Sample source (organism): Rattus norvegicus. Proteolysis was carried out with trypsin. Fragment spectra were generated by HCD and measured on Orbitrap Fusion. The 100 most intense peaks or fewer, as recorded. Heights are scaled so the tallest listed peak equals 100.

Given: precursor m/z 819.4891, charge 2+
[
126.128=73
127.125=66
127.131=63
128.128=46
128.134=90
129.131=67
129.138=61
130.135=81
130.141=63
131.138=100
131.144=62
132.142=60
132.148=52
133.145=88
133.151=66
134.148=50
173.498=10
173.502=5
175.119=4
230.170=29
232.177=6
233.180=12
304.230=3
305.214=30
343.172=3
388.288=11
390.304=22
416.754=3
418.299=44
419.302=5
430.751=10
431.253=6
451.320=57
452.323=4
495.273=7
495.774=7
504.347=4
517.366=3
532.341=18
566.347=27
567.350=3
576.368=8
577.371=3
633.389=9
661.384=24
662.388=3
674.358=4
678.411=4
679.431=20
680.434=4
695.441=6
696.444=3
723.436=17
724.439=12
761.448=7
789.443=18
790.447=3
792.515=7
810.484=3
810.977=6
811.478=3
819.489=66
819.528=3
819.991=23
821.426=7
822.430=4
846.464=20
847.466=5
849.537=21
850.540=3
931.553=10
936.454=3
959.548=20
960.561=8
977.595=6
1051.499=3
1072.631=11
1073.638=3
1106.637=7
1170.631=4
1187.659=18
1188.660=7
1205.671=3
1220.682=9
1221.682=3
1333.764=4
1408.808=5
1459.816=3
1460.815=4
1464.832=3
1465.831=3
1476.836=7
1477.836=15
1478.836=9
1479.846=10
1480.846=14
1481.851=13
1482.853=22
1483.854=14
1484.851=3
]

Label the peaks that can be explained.
131.138  reporter ion
128.134  reporter ion
133.145  reporter ion
130.135  reporter ion
126.128  reporter ion
129.131  reporter ion
819.489  prec(2+)
133.151  reporter ion
127.125  reporter ion
130.141  reporter ion
127.131  reporter ion
131.144  reporter ion
129.138  reporter ion
132.142  reporter ion
451.320  y1
132.148  reporter ion
134.148  reporter ion
128.128  reporter ion
418.299  b1
305.214  whole tag
566.347  y2
661.384  b3
819.991  prec(2+) M+1
390.304  a1
849.537  y5
679.431  y3
846.464  b5
959.548  b6
789.443  b4
532.341  b2
1187.659  b8
1072.631  b7
931.553  a6
1220.682  y8
633.389  a3
761.448  a4
792.515  y4
1188.660  b8 M+1
1106.637  y7
810.977  prec-NH3(2+)
977.595  y6
419.302  b1 M+1
847.466  b5 M+1
504.347  a2
452.323  y1 M+1
1170.631  b8-NH3
680.434  y3 M+1
790.447  b4 M+1
1073.638  b7 M+1
850.540  y5 M+1
810.484  prec-H2O(2+)
662.388  b3 M+1
567.350  y2 M+1
811.478  prec-NH3(2+) M+1
1221.682  y8 M+1

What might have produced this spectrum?
(tmtpro)-LNEQGLLDK(tmtpro) 0.99
Probable second peptide in the scan: (tmtpro)-LTGFHETSNINDFSAGVANR [z=3] - y1 175.119, b3 576.368, y7 674.358, b4 723.436, y8 821.426, y9 936.454